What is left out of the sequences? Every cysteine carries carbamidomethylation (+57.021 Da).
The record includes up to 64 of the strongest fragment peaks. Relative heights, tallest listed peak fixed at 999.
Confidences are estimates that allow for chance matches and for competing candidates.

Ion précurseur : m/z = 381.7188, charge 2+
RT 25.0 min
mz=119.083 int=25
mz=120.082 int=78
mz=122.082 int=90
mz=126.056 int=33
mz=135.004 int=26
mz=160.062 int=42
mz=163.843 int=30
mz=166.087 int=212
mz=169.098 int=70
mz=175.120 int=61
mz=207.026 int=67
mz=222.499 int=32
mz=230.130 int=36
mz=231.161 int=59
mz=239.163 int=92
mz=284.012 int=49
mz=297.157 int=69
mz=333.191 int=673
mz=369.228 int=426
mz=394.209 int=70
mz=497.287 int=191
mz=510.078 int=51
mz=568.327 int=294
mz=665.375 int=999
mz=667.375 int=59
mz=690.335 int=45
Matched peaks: y1 +R (175.120) | y3 +PP (369.228) | y4 +Q (497.287) | y5 +A (568.327) | y6 +P (665.375) | y6++ (333.191) | b4 (394.209) | int. PA (169.098) | int. PAQ (297.157)
Sequence: PPAQPPR [99%]
Calculated monoisotopic mass: 761.4184 Da
Share of listed intensity explained: 74%
Bonds covered: 5 of 6
Organism: Homo sapiens
Neutral mass: 761.423 Da

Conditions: Derived from Homo sapiens. Tandem mass spectra were obtained by HCD.